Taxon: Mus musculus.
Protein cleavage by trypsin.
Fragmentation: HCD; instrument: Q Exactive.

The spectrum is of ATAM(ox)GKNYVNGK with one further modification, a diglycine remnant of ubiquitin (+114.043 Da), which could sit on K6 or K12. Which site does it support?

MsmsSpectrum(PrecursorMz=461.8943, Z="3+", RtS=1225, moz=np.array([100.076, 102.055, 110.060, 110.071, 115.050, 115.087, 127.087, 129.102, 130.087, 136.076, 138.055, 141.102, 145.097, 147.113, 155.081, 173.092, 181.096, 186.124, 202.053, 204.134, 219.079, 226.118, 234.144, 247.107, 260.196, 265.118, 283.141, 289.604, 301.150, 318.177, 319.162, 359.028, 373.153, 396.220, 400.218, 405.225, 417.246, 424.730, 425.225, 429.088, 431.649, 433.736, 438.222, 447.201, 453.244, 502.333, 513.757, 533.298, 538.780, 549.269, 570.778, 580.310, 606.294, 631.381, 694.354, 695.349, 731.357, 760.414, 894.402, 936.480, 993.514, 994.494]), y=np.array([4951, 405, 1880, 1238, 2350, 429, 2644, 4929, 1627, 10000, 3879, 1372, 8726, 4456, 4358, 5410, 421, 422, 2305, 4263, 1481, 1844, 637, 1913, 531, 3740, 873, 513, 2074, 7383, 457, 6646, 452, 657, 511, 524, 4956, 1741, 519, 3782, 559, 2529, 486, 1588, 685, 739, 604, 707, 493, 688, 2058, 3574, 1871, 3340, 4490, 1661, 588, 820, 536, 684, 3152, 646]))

The peptide is ATAM(ox)GK(gg)NYVNGK; the site is K6. Ion(s) y1 at 147.113, y2 at 204.134 and y4 at 417.246: match for K6, no match for K12.

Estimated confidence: 99%
Fragment annotation: y1 +K at 147.11, y2 +G at 204.13, y3 +N at 318.18, y4 +V at 417.25, y5 +Y at 580.31, y6 +N at 694.35, y7 +K(gg) at 936.48, y8 +G at 993.51, y9(2+) +M(ox) at 570.78, y10(2+) +A at 606.29, b2 +AT at 173.09, y1-18 at 129.10, y1-17 at 130.09, y2-18 at 186.12, y3-17 at 301.15, y4-17 at 400.22, y9-64(2+) at 538.78, b2-18 at 155.08, b3-18 at 226.12, b4-18 at 373.15, a2 at 145.10, int. AM(ox) at 219.08, int. M(ox)GK(gg) at 447.20, imm Y at 136.08